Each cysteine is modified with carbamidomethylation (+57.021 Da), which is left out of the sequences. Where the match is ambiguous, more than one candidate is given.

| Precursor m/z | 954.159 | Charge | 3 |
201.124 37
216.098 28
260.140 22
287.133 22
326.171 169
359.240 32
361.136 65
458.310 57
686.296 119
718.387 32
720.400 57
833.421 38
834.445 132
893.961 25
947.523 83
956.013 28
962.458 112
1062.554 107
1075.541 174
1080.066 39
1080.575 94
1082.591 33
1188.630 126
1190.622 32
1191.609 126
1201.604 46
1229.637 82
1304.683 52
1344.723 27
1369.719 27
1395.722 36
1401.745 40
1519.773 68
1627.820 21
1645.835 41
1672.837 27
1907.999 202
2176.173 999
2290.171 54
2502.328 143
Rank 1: IGMTSHTVDKFLEGGVLLEDMIDALR (0.90)
Modifications: none | Monoisotopic mass: 2859.4511 Da | Protein: Peptide chain release factor 1-like, mitochondrial (NEMVEDRAFT_v1g100096, A7S0R2) | Species: Nematostella vectensis | Precursor neutral mass: 2859.455 Da | Residues whose order the peaks leave open: I1-T4, S5-E13, G15-V16, M21-D23, A24-R26
Labelled peaks: 1075.541 y9, 1188.630 y10, 962.458 y8, 1229.637 y22++, 1401.745 y13, 833.421 y7, 359.240 y3, 718.387 y6, 1344.723 y12, 1672.837 b16

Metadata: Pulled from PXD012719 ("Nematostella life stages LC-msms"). The sample originates from Nematostella vectensis. The sample was digested using trypsin. Acquisition was done on Q Exactive. The software merged each recognised isotope cluster into one peak at charge 1.